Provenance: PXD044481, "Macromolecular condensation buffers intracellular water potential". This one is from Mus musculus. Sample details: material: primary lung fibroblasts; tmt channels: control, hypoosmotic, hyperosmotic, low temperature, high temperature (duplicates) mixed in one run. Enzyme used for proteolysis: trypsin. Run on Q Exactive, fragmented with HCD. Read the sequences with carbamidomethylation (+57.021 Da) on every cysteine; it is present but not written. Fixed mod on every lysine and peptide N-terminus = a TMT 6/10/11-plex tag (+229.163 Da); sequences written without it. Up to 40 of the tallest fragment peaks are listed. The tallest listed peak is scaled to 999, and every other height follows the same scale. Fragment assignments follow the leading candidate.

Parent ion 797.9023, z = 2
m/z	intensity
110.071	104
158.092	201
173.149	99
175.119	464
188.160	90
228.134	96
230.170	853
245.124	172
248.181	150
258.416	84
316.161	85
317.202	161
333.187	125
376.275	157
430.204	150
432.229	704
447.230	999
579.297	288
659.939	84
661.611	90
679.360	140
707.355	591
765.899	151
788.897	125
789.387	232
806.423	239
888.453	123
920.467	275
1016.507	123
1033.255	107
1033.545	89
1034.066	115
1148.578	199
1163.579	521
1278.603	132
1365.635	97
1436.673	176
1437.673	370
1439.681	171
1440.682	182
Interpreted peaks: y1-NH3 (158.092); y1 (175.119); QV internal (228.134); cleaved tag (230.170); y2-NH3 (245.124); y3-NH3 (316.161); b1 (317.202); y3 (333.187); y4-NH3 (430.204); b2 (432.229); y4 (447.230); b3 (579.297); a4 (679.360); b4 (707.355); precursor-H2O 2+ (788.897); y7 (789.387); b5 (806.423); y8 (888.453); b6 (920.467); y9 (1016.507); b7 (1033.545); b8 (1148.578); y10 (1163.579); y11 (1278.603)
Top candidate: SDFQVNLN[+0.9840]NASR
Probability: 0.99
Elemental formula: C64[13C]4H108N19[15N]O24 | Calculated mass: 1593.7950 Da | Explained intensity: 76% | Cleavages seen: 10 of 11 | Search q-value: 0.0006 | Taxon: Mus musculus | Residues whose order the peaks leave open: A10-S11